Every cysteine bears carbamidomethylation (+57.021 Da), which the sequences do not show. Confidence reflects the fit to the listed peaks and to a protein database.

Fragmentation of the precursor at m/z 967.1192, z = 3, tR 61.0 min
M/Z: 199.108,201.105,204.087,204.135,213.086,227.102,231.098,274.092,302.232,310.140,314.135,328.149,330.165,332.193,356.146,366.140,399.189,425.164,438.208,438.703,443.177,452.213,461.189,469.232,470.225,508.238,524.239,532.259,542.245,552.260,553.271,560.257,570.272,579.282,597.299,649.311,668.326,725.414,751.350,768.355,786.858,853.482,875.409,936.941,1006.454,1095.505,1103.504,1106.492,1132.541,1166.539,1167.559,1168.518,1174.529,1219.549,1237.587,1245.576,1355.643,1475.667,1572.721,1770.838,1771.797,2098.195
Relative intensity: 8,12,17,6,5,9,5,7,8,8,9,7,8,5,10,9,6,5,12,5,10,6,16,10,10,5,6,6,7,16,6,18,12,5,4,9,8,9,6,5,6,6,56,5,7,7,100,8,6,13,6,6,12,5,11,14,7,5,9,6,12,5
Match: ETTEVPEELTPTPTEAAPMPETSEGAGK
Probability: 0.99
Close rivals: nothing close
Modified residues: none | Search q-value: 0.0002 | Source protein: Collagen alpha-1(V) chain (COL5A1, P20908) | Location: 302-329 | Species: Homo sapiens | Order not shown by the fragments: E1-T2, T3-E4, P6-T10, P11-T12, T14-E15, P20-E21, T22-E24, G25-A26, G27-K28
Peak labels:
1103.504,y11
875.409,y9
560.257,b5
461.189,b4
552.260,y11++
1245.576,y13
438.208,y9++
1174.529,y12
469.232,internal-PEEL
470.225,internal-PTEAA
443.177,b4-H2O
356.146,internal-PEE
649.311,y7
314.135,b3-H2O
1572.721,y16
227.102,internal-PE
310.140,internal-PTE-H2O
330.165,internal-TEV
199.108,internal-TP
542.245,b5-H2O
328.149,internal-PTE
1006.454,y10
399.189,internal-PTEA
204.135,y2
786.858,y16++
1770.838,y18
532.259,a5
213.086,b2-H2O
1475.667,y15
332.193,y4
231.098,b2

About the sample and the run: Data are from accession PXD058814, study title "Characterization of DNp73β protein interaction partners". The biological source of the sample is Homo sapiens. The sample: strain: Saos-2; material: cells; extract: co-immunoprecipitate. The protein sample was treated with trypsin for digestion. The mass spectrometer used was Q Exactive HF, with HCD as the fragmentation method.